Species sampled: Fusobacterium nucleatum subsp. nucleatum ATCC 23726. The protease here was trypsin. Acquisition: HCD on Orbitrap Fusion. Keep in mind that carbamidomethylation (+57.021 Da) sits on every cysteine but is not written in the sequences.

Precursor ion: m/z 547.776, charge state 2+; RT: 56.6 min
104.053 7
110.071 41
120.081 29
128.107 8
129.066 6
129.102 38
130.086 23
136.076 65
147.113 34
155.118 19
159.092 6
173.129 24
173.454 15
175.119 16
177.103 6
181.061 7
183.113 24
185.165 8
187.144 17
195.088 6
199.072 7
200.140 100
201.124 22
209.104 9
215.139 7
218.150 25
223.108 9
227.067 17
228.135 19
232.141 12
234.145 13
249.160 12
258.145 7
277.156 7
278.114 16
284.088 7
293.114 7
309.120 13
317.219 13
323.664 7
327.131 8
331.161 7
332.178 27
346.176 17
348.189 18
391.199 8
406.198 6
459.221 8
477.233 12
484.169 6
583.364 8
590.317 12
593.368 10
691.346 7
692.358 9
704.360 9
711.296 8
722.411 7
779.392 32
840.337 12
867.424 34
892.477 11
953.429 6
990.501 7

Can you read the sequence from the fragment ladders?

The precursor, m/z 547.776 with charge state 2+, has neutral mass 1093.537 Da.

y series from the C-terminal end, starting value H2O + H+ (19.018):
y1 147.113: +128.095 = K
y2 234.145: +87.032 = S
y3 348.189: +114.044 = N
y4 477.233: +129.044 = E
y5 590.317: +113.084 = L/I
y6 704.360: +114.043 = N
y7 867.424: +163.064 = Y
Step from the last y ion to MH+: 227.12 = perhaps A + R, or L/I + N, or Q + V (order unknown)

b ladder (N-terminus first), start = proton (1.007):
b2 228.135: +227.128 = perhaps A + R, or L/I + N, or Q + V (order unknown)
b3 391.199: +163.064 = Y

So far the sequence reads [227.128 Da]YNLENSK, with masses in place of the unread parts. I and L are not distinguished.

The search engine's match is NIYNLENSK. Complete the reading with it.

227.128 = NI (calculated 227.127)
Whole peptide: calculated 1093.540 Da, measured 1093.537.

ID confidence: secure, 99%
Interpreted peaks: 129.10 (y1-H2O); 130.09 (y1-NH3); 136.08 (Y immonium); 147.11 (y1); 200.14 (a2); 228.14 (b2); 234.15 (y2); 331.16 (y3-NH3); 348.19 (y3); 391.20 (b3); 459.22 (y4-H2O); 477.23 (y4); 590.32 (y5); 704.36 (y6); 867.42 (y7)